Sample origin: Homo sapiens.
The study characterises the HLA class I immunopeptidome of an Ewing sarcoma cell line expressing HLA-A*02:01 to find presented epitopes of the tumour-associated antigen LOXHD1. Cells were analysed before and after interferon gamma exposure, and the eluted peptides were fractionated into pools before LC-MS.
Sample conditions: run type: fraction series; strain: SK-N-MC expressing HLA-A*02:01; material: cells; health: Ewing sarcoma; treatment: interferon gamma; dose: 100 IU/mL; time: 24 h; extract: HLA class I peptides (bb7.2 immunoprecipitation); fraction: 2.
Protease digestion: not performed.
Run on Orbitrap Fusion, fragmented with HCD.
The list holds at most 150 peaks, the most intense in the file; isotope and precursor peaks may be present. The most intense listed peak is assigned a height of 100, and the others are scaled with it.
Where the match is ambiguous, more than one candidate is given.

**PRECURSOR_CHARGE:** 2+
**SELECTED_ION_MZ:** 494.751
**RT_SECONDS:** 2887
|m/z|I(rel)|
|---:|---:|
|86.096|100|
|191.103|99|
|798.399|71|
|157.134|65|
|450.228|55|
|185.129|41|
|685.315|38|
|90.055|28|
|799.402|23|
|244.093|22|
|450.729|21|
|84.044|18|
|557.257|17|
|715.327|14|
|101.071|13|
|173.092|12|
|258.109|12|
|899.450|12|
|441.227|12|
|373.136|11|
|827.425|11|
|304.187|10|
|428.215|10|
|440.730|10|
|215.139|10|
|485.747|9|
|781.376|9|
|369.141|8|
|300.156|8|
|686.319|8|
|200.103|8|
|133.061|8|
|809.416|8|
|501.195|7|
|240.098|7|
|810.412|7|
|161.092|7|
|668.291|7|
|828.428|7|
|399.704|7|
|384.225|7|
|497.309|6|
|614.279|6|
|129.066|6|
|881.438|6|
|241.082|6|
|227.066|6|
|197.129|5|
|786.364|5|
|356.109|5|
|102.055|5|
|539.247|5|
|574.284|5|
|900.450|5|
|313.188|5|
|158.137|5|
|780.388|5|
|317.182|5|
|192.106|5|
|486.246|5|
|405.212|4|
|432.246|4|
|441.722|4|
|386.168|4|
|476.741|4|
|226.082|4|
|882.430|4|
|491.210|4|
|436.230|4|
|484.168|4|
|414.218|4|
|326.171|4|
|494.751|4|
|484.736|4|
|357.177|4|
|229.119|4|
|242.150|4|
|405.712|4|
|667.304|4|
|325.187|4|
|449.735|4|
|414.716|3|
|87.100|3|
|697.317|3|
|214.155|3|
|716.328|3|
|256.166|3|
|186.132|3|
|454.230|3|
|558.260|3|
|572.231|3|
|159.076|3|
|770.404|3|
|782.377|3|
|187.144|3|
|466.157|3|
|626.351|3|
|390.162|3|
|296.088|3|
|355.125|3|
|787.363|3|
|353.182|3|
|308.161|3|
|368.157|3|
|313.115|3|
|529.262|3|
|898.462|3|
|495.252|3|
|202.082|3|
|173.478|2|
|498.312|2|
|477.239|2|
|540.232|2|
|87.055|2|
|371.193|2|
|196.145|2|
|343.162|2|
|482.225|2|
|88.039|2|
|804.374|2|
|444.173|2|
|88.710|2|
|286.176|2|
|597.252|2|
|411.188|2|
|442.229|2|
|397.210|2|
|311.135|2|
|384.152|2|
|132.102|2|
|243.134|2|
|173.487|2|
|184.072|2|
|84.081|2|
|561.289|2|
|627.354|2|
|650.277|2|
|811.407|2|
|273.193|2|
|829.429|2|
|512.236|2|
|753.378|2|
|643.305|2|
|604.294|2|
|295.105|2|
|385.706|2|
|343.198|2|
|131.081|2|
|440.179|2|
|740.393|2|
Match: ALDQEQITA
Match probability: 0.99
Elemental formula: C41H69N11O17; Theoretical neutral mass: 987.4873 Da; Protein's organism: Homo sapiens; Observed mass: 987.487 Da; Order not fixed by the main ion series: A1-L2
Matched peaks:
- 86.096: Imm-L/I
- 191.103: y2
- 798.399: b7
- 157.134: a2
- 185.129: b2
- 685.315: b6
- 90.055: y1
- 799.402: b7 13C
- 244.093: internal DQ
- 84.044: Imm-E-18
- 557.257: b5
- 101.071: Imm-Q
- 173.092: y2-18
- 258.109: internal QE
- 899.450: b8
- 373.136: internal DQE
- 304.187: y3
- 428.215: b4
- 215.139: internal IT
- 485.747: parent-18(2+)
- 781.376: b7-17
- 300.156: b3
- 686.319: b6 13C
- 501.195: internal DQEQ
- 240.098: internal QE-18
- 668.291: b6-17
- 881.438: b8-18
- 197.129: internal IT-18
- 786.364: y7-18
- 102.055: Imm-E
- 539.247: b5-18
- 900.450: b8 13C
- 158.137: a2 13C
- 780.388: b7-18
- 192.106: y2 13C
- 486.246: parent-18(2+) 13C
- 432.246: y4
- 386.168: internal QEQ
- 494.751: parent(2+)
- 357.177: internal LDQ
- 229.119: internal LD
- 242.150: internal QI
- 667.304: b6-18
- 325.187: internal QIT-18
- 87.100: Imm-L/I 13C
- 214.155: internal QI-28
- 186.132: b2 13C
- 558.260: b5 13C
- 770.404: a7
- 782.377: b7-17 13C
- 187.144: internal IT-28
- 355.125: internal DQE-18
- 787.363: y7-18 13C
- 353.182: internal EQI-18
- 368.157: internal QEQ-18
- 529.262: a5
- 495.252: parent(2+) 13C
- 540.232: b5-17
- 371.193: internal EQI
- 88.039: Imm-D
- 804.374: y7
- 286.176: y3-18
- 411.188: b4-17
- 561.289: y5
- 343.198: internal QIT
Probably mixed in: ALAQIENSAA [z=2] - y2 161.092, b3 256.166, b4 384.225, y5 491.210, b5 497.309, y6 604.294, b6 626.351, b7 740.393, b8 827.425, b9 898.462